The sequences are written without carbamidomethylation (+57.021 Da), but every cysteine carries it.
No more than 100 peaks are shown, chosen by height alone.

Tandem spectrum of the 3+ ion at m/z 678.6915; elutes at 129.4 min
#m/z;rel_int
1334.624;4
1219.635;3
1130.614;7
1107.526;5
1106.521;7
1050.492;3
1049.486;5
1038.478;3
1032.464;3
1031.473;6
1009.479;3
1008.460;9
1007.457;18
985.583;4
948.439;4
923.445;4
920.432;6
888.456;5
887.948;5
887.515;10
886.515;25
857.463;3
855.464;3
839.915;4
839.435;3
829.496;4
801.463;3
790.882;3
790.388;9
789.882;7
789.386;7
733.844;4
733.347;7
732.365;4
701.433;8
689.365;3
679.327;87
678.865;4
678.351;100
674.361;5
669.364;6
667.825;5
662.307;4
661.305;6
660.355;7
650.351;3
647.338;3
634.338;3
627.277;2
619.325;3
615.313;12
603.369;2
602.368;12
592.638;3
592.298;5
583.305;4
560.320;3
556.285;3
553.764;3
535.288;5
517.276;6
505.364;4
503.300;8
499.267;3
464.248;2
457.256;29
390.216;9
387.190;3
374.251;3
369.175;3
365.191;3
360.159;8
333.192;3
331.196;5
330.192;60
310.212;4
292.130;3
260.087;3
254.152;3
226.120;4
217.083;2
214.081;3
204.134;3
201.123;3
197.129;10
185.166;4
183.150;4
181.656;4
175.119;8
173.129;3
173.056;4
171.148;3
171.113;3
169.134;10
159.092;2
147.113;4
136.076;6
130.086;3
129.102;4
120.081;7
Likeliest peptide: LGSELTMTDTVGQVVLGWK (confident, 99%)
Chemical formula: C90H148N22O29S
Calculated monoisotopic mass: 2033.0503 Da
Mass error: +1.2 ppm
Intensity explained: 18%
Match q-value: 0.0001
From protein: Immunogenic protein MPT63 (mpt63, P9WIP1)
Species: Mycobacterium tuberculosis
Neutral mass: 2033.053 Da
Fragment ions: 129.102 -> y(1)-H2O, 130.086 -> y(1)-NH3, 147.113 -> y(1), 159.092 -> W immonium, 171.113 -> b(2), 333.192 -> y(2), 369.175 -> b(4)-H2O, 387.190 -> b(4), 390.216 -> y(3), 503.300 -> y(4), 583.305 -> b(6)-H2O, 602.368 -> y(5), 603.369 -> y(5) 13C, 701.433 -> y(6), 732.365 -> b(7), 829.496 -> y(7), 886.515 -> y(8), 887.515 -> y(8) 13C, 948.439 -> b(9), 985.583 -> y(9), 1031.473 -> b(10)-H2O, 1049.486 -> b(10), 1050.492 -> b(10) 13C
Looks chimeric with: DGSPVIMDLVSMDNADAKR, 3+, precursor 678.66. Ions: 173.056 -> b(2), 175.119 -> y(1), 260.087 -> b(3), 374.251 -> y(3), 560.320 -> y(5), 674.361 -> y(6), 789.386 -> y(7), 920.432 -> y(8), 1007.457 -> y(9)

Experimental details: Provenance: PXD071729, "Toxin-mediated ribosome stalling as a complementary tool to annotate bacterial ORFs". Material from Mycobacterium tuberculosis H37Rv was analysed. Digest: trypsin. Spectra were acquired on Orbitrap Eclipse.